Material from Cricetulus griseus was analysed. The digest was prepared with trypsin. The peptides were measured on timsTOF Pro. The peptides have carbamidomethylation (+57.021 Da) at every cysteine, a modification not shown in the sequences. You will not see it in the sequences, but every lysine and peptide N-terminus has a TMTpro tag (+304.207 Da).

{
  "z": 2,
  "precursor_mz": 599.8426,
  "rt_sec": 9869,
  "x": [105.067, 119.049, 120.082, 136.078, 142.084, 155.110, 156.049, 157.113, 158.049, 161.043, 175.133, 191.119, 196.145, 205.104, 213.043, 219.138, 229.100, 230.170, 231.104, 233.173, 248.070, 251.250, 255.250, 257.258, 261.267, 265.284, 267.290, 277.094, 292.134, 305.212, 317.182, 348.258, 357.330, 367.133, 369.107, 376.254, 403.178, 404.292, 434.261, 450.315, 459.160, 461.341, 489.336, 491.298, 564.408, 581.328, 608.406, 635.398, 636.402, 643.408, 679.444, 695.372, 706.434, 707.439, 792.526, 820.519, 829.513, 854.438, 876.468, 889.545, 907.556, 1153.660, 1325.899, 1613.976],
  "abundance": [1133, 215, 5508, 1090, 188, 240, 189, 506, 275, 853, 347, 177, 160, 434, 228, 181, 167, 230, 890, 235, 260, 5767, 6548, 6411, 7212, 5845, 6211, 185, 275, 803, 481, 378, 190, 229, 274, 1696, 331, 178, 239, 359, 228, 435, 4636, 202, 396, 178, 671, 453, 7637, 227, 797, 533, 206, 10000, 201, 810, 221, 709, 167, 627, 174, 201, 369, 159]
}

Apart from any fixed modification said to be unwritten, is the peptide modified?
No.

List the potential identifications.
ALFAISCL
Assignment confidence: almost certain, 98%

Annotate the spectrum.
120.082 is immonium F, 292.134 is y2, 305.212 is tag ion, 348.258 is a1, 376.254 is b1, 461.341 is a2, 489.336 is b2, 608.406 is a3, 636.402 is b3, 679.444 is a4, 707.439 is b4, 792.526 is a5, 820.519 is b5, 889.545 is b6-H2O, 907.556 is b6

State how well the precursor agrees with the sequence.
Error -3.8 ppm vs. calculated m/z 599.8449.